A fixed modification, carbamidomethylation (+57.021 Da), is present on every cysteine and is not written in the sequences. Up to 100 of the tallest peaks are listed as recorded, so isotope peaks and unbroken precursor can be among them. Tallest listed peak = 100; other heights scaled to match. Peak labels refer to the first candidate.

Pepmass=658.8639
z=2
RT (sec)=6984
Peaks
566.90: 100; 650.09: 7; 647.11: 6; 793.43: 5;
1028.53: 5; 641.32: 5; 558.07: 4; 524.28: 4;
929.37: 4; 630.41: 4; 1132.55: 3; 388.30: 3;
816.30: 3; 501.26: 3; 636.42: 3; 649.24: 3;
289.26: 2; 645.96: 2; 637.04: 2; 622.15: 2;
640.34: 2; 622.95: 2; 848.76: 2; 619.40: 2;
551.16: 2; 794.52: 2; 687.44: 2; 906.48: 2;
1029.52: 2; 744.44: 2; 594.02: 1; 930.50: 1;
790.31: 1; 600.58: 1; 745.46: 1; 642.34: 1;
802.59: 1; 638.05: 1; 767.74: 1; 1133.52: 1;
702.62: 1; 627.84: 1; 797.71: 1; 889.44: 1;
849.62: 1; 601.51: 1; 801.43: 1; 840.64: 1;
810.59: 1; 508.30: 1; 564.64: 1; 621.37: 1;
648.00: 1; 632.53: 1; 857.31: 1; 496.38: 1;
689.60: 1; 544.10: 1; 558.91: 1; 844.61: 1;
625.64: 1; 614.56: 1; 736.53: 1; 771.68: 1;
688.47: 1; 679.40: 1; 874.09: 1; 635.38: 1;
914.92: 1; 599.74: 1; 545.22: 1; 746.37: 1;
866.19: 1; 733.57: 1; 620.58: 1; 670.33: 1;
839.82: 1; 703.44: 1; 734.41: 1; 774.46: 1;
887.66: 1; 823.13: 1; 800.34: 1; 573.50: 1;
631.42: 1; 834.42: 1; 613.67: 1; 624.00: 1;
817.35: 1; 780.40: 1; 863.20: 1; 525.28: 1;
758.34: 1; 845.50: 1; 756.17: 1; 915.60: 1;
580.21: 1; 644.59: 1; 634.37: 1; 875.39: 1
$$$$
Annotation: 289.26: y2, 388.30: y3, 501.26: y4, 630.41: y5, 793.43: y6, 1132.55: y9, 566.90: y9++, 524.28: b5, 816.30: b7, 929.37: b8, 1028.53: b9, 525.28: b5 isotope, 631.42: y5 isotope, 794.52: y6 isotope, 817.35: b7 isotope, 930.50: b8 isotope, 1029.52: b9 isotope, 1133.52: y9 isotope
Candidate: ALPELYELVNR
Conf.: firm, 99%
Next best: none found
Modified residues: none
Molecular formula: C60H97N15O18
Calculated mass: 1315.7136 Da
Precursor mass error: -0.3 ppm
Bond coverage: 6 of 10
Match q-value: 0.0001

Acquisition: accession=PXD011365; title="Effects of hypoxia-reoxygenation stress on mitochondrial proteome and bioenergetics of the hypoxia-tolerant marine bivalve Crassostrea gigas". The biological material was derived from Magallana gigas. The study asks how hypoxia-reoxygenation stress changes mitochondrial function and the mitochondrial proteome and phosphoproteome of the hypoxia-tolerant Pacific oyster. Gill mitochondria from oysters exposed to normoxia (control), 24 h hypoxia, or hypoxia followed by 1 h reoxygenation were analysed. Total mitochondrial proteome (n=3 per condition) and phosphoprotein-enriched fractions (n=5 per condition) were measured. Conditions of this sample: material: gill mitochondria; extract: phosphoprotein-enriched mitochondrial proteins. The protease used was trypsin. Ion dissociation was performed by CID. Fragment masses are of low resolution, good to about 0.5 m/z.